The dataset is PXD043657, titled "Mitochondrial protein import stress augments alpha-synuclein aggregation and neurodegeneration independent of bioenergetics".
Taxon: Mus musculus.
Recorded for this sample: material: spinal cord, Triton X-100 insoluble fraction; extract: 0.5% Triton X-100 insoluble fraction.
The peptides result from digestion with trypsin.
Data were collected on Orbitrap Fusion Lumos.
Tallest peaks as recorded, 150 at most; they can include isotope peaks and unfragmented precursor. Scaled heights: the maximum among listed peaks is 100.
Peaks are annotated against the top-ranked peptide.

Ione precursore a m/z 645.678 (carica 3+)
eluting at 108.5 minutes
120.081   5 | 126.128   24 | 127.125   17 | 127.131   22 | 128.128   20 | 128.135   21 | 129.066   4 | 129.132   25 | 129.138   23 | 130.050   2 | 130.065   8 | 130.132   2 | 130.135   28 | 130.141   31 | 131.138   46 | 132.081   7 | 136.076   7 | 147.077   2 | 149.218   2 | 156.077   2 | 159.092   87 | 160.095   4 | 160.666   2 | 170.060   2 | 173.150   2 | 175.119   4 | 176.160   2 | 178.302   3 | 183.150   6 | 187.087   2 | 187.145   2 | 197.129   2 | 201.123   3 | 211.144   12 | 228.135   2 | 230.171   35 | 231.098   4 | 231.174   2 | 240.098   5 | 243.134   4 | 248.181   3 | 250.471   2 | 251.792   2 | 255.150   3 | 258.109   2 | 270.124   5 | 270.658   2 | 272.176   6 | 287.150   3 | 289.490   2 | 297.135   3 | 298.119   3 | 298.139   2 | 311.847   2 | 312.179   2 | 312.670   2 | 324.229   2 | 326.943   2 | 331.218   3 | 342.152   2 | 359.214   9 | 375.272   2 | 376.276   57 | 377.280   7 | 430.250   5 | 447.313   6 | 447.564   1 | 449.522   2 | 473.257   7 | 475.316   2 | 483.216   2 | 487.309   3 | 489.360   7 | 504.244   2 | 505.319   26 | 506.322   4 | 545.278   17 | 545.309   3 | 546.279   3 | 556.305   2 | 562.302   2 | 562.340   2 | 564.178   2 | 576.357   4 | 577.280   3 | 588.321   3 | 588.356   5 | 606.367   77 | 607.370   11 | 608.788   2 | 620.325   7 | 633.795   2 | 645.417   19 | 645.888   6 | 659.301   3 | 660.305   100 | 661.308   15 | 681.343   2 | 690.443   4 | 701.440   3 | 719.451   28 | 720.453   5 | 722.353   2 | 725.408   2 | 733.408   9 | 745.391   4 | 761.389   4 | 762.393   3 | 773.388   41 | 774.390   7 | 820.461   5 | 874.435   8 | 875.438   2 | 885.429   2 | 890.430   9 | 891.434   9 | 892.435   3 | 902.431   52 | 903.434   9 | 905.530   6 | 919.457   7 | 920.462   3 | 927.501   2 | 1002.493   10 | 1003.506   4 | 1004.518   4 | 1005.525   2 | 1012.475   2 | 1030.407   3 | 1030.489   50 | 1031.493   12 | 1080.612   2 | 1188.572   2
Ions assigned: [(660.305, "b4"), (159.092, "immonium W"), (606.367, "y3"), (376.276, "y1"), (902.431, "b6"), (1030.489, "b7"), (131.138, "reporter ion"), (773.388, "b5"), (230.171, "whole tag"), (130.141, "reporter ion"), (130.135, "reporter ion"), (719.451, "y4"), (505.319, "y2"), (129.132, "reporter ion"), (126.128, "reporter ion"), (129.138, "reporter ion"), (127.131, "reporter ion"), (128.135, "reporter ion"), (128.128, "reporter ion"), (127.125, "reporter ion"), (545.278, "b3"), (661.308, "b4 M+1"), (1031.493, "b7 M+1"), (607.370, "y3 M+1"), (1002.493, "a7"), (359.214, "b1"), (903.434, "b6 M+1"), (874.435, "a6"), (774.390, "b5 M+1"), (377.280, "y1 M+1"), (905.530, "y5"), (240.098, "EQ-H2O internal"), (720.453, "y4 M+1"), (430.250, "b2"), (588.356, "y3-H2O"), (160.095, "immonium W M+1"), (745.391, "a5"), (243.134, "LE internal"), (231.098, "TE internal"), (506.322, "y2 M+1"), (487.309, "y2-H2O"), (331.218, "a1"), (546.279, "b3 M+1"), (701.440, "y4-H2O"), (875.438, "a6 M+1"), (231.174, "whole tag M+1"), (258.109, "EQ internal"), (1012.475, "b7-H2O"), (130.132, "reporter ion")]
Match: (tmt)-EADDLEQWITEK(tmt) (0.99)
Modifications: a TMT 6/10/11-plex tag on the N-terminus and a TMT 6/10/11-plex tag on K12 | Elemental formula: C80[13C]8H137N17[15N]2O29 | Bond coverage: 11 of 11 | From protein: Spectrin beta chain, erythrocytic (Sptb, P15508) | Location: 1690-1701 | Neutral mass: 1934.012 Da